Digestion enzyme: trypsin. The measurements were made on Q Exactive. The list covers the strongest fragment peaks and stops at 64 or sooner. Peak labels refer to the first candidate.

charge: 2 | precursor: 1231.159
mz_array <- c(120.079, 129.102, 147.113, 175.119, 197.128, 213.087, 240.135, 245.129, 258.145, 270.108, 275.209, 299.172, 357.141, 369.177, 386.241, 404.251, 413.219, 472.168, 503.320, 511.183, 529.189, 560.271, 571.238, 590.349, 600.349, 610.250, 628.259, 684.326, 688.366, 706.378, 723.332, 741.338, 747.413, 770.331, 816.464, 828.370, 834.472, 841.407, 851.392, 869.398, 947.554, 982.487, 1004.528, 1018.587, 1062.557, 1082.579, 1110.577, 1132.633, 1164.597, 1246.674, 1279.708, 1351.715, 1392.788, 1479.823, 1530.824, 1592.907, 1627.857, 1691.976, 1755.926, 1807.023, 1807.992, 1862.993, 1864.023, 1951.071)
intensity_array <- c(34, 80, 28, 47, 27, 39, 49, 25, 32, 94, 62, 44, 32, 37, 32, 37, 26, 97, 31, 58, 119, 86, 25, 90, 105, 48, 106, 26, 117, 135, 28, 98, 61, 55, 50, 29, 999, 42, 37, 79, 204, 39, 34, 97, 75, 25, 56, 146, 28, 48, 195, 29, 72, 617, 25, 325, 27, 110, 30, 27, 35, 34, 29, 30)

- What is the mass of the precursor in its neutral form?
  2460.303 Da, obtained as 2 × (m/z − 1.00728).

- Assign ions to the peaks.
  120.08 imm. F; 129.10 y1-H2O+; 147.11 y1+; 213.09 int PD; 240.14 int EK-H2O; 245.13 int PF; 258.15 int EK; 270.11 int GPD; 275.21 y2+; 299.17 b4+; 357.14 int GPDS; 369.18 int VGPD; 386.24 y3-H2O+; 404.25 y3+; 472.17 int PDSGD; 503.32 y4+; 560.27 int PFSVE; 571.24 int PDSGDV; 590.35 y5+; 688.37 int PFSVEK; 770.33 b9+; 816.46 y7-H2O+; 834.47 y7+; 841.41 a10+; 851.39 b10-H2O+; 869.40 b10+; 947.55 y8+; 982.49 b11+; 1018.59 y9+; 1110.58 y21++; 1132.63 y10+; 1164.60 b13-H2O+; 1279.71 y11+; 1392.79 y12+; 1479.82 y13+; 1592.91 y14+; 1627.86 b17+; 1691.98 y15+; 1807.02 y16+; 1864.02 y17+; 1951.07 y18+

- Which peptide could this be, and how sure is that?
  AAVGPDSGDVISIFNALPFSVEKK
P(correct): 99%

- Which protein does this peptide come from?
  Uncharacterized protein (MELA_02082, A0A564ZLG0), residues 496 to 519.